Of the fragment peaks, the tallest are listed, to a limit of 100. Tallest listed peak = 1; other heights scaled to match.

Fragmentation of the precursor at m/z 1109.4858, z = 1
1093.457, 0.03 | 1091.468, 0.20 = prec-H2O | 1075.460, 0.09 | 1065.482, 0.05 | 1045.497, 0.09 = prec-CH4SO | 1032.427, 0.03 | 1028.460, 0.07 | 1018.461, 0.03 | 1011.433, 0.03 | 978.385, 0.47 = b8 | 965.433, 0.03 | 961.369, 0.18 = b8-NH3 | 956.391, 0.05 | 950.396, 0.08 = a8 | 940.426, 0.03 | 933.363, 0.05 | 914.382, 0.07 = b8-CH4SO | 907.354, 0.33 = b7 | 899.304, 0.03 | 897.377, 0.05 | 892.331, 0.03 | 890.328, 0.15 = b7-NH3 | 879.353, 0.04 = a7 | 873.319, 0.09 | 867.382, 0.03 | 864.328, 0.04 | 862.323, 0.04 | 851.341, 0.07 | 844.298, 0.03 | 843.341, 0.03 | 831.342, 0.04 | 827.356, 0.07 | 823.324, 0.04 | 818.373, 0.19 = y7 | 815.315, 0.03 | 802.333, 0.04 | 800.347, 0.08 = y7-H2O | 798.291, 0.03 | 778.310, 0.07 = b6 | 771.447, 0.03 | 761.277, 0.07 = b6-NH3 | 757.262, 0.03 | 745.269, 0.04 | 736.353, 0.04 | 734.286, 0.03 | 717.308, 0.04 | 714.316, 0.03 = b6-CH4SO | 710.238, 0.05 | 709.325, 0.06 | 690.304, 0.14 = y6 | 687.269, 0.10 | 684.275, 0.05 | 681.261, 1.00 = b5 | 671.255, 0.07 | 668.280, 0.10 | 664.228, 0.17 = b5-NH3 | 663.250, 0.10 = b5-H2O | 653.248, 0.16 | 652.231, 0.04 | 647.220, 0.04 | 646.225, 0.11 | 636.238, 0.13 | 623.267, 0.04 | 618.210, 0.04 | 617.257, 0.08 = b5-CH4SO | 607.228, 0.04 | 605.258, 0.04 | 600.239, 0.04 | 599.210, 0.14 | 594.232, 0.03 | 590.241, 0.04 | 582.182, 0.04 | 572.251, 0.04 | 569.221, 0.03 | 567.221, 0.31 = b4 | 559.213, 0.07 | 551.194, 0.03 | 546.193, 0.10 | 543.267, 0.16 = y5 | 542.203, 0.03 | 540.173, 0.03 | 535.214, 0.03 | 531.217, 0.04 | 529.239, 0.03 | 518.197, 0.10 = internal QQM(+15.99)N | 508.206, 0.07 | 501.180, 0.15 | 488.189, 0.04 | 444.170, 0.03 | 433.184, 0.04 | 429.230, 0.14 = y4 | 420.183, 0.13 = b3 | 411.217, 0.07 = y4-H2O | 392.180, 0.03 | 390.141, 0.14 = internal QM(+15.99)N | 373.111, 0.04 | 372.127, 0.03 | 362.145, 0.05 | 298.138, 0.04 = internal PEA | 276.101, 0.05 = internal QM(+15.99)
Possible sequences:
* YQQM(+15.99)NPEAL (confident, 99%)
PTMs: oxidation on M4; Monoisotopic mass: 1108.4859 Da; Precursor error: -6.7 ppm; Backbone bonds with an ion: 7 of 8; Order taken from the database: Y1-Q2

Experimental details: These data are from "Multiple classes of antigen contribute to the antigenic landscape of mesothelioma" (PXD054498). Sample from Homo sapiens. Protease: none. Run on Bruker Daltonics timsTOF series.